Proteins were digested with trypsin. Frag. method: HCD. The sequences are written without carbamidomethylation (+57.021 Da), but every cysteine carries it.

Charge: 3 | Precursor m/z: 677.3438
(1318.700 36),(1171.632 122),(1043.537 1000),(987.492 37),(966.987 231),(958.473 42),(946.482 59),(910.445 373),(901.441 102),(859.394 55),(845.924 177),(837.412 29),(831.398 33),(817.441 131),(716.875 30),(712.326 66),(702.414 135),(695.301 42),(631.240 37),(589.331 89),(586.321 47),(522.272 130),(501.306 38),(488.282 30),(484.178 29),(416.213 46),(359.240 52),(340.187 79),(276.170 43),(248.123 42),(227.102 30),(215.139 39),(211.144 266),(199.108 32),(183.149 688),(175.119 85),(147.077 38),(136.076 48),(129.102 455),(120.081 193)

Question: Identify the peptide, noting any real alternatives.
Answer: PLEGSNNFKPEDITEALR
Match confidence: confident

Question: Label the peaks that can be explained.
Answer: 1043.54 (y9), 183.15 (a2), 910.45 (y16++), 211.14 (b2), 966.99 (y17++), 120.08 (imm. F), 845.92 (y15++), 702.41 (y6), 817.44 (y7), 522.27 (y9++), 1171.63 (y10), 901.44 (y16-H2O++), 589.33 (y5), 175.12 (y1), 340.19 (b3), 712.33 (b7), 946.48 (y8), 859.39 (b8), 359.24 (y3), 586.32 (y10++), 276.17 (internal-FK), 958.47 (y17-NH3++), 695.30 (b7-NH3), 215.14 (internal-IT), 987.49 (b9), 1318.70 (y11), 831.40 (a8), 199.11 (internal-PE-CO), 488.28 (y4), 227.10 (internal-PE), 716.88 (y12++), 837.41 (y15-NH3++)

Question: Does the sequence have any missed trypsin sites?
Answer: None present.

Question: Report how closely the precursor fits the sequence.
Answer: That is an error of -1.0 ppm, since the calculated m/z is 677.3445.

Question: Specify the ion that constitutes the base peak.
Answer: mz=1043.537; ion=y9; description=the last 9 residues (PEDITEALR), charge 1+

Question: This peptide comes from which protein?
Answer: Matrix metalloproteinase-19 (MMP19, Q99542), residues 41 to 58.